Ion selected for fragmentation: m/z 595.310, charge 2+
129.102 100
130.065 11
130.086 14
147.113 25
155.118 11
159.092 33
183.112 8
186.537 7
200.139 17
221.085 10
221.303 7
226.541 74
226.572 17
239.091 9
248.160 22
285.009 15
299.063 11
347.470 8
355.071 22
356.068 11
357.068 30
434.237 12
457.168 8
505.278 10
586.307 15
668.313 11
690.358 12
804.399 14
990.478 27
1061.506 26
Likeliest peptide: KAWNGQAWTK
Probability correct: 0.99
Modified residues: none; Chemical formula: C55H80N16O14; Monoisotopic mass: 1188.6040 Da; Bond coverage: 8 of 9; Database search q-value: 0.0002; Taxon: Fervidobacterium gondwanense; Neutral mass: 1188.605 Da; Stretches of unproven order: G5-Q6
Fragment matches:
y1-H2O	129.102
y1-NH3	130.086
y1	147.113
immonium W	159.092
b2-NH3	183.112
b2	200.139
y2	248.160
y3	434.237
y4	505.278
parent-H2O²⁺	586.307
b6-NH3	668.313
y6	690.358
y7	804.399
y8	990.478
y9	1061.506

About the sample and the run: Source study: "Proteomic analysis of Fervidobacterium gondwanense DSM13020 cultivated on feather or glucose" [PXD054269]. Sampled organism(s): Fervidobacterium gondwanense DSM 13020. Sample details: strain: DSM 13020; genome: CP126501. The enzyme used for digestion was trypsin. The experiment used Orbitrap Exploris 480 as its mass spectrometer.